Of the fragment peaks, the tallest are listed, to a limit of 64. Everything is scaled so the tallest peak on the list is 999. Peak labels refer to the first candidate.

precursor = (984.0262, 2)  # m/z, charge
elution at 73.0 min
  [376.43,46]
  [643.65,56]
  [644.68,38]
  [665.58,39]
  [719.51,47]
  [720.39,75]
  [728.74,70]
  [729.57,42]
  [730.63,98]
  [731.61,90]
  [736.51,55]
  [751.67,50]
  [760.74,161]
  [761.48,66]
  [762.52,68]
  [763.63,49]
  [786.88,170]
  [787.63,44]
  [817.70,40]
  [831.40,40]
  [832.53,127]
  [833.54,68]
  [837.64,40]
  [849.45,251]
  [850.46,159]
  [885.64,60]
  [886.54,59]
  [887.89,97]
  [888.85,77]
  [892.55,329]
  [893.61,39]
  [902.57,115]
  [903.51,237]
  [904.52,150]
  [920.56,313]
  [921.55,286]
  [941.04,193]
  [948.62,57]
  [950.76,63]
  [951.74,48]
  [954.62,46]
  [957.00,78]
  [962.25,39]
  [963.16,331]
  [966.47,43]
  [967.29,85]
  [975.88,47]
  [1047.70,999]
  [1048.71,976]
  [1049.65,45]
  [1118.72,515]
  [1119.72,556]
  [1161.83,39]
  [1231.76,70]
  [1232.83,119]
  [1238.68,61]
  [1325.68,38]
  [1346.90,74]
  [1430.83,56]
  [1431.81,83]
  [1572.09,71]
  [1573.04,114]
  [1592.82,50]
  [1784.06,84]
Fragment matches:
y1 +K(tmt)	376.43
y4 +GPL	643.65
y5 +S	730.63
y6 +Y	893.61
y7 +G	950.76
y8 +P	1047.70
y9 +A	1118.72
y10 +I	1231.76
y13 +PEN	1572.09
y13 2+	786.88
b7	736.51
b8 +I	849.45
b9 +A	920.56
b7-NH3	719.51
b8-H2O	831.40
b8-NH3	832.53
b9-H2O	902.57
b9-NH3	903.51
b8-NH3 M+1	833.54
b8 M+1	850.46
b9-NH3 M+1	904.52
y7 M+1	951.74
Potential peptides:
#1 SPPNPENIAPGYSGPLK(tmt), 0.99
Chemical formula: C86[13C]4H140N21[15N]O27
Calculated monoisotopic mass: 1966.0363 Da
Mass error: +0.8 ppm
Bonds covered: 9 of 16
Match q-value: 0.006
Source protein: Myozenin-2 (Myoz2, Q9JJW5)
Residues: 116-132
Species: Mus musculus
Measured neutral mass: 1966.038 Da
Order not shown by the fragments: S1-N4, P5-N7, G14-L16

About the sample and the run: The sample material stems from Mus musculus. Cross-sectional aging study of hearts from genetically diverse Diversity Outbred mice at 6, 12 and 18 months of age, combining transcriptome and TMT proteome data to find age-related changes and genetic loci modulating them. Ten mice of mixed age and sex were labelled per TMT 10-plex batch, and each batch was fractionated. Whole hearts lysed in SDS buffer, reduced/alkylated, methanol/chloroform precipitated, Lys-C/trypsin digested, TMT 10-plex labelled, basic reversed-phase fractionated into 24 fractions, LC-MS/MS on Orbitrap Fusion. Sample conditions: strain: Diversity Outbred; material: heart; mixed in run: 10 mice of ages 6, 12 and 18 months, both sexes. Digest: trypsin. Mass spectrometer Orbitrap Fusion, fragmentation CID. Fragments were measured at unit resolution, so match them within 0.5 m/z.